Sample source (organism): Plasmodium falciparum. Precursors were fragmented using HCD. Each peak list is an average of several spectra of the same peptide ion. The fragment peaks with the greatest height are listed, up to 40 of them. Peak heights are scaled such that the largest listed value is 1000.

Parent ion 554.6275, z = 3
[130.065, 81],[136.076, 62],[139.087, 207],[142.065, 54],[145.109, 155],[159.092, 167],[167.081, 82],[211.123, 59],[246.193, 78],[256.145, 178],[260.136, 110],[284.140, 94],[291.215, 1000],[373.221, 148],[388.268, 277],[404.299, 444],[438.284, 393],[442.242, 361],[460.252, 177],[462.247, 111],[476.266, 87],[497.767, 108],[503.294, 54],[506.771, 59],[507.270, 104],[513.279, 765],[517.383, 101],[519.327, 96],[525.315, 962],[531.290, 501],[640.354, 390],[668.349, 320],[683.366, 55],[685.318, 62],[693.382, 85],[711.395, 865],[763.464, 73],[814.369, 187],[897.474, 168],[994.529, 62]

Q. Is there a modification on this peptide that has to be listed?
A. Yes, it has an iTRAQ 4-plex tag on the N-terminus and an iTRAQ 4-plex tag on K11.

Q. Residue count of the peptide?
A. 11 residues.

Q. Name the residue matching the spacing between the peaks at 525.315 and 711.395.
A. The separation is 186.080, consistent with tryptophan (W) at residue mass 186.079.

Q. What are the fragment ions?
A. {"291.215": "y1", "525.315": "y3", "711.395": "y4", "513.279": "b4-H2O", "531.290": "b4", "438.284": "y2", "640.354": "a5", "442.242": "b3-H2O", "668.349": "b5", "256.145": "internal PW-CO", "460.252": "b3", "897.474": "y5", "159.092": "imm. W", "145.109": "cleaved tag", "373.221": "b2", "260.136": "b1", "497.767": "y6²⁺", "284.140": "internal PW", "693.382": "y4-H2O", "994.529": "y6", "503.294": "a4"}

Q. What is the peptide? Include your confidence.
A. [+144.1021]-DLSAHPWWSFK[+144.1021], secure

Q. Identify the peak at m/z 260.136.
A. m/z 260.136 is b1: the first residue (D), charge 1+.